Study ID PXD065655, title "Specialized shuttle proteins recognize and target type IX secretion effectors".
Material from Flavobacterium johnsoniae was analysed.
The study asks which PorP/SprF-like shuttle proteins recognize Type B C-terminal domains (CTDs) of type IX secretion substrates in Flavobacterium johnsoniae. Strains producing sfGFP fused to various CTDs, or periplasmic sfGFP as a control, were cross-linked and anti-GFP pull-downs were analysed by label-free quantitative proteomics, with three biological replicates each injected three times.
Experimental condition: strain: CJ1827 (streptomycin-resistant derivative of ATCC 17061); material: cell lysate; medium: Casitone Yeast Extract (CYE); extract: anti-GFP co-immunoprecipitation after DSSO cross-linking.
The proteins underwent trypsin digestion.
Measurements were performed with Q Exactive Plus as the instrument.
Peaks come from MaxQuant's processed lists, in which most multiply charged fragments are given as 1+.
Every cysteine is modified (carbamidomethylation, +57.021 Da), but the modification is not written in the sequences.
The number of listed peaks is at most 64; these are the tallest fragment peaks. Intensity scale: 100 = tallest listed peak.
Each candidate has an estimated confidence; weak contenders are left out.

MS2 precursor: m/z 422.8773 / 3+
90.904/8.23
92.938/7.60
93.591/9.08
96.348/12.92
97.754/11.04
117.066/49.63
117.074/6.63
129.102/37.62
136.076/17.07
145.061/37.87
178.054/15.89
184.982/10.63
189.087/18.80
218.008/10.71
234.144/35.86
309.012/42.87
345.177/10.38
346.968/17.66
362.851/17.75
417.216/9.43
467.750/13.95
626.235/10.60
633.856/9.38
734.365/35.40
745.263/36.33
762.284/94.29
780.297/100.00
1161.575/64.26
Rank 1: SGTSTVNEKESK
P(correct): 0.90
Elemental formula: C50H87N15O23; Monoisotopic mass: 1265.6099 Da; Precursor error: +0.1 ppm; Matched intensity: 39%; Cleavages seen: 5 of 11; Stretches of unproven order: S1-G2, T3-S4, N7-E10, S11-K12
Fragment assignments: 117.066 is a2, 129.102 is y1-H2O, 145.061 is b2, 234.144 is y2, 345.177 is y3-H2O, 417.216 is y7^2, 467.750 is y8^2, 734.365 is y6, 1161.575 is y11-H2O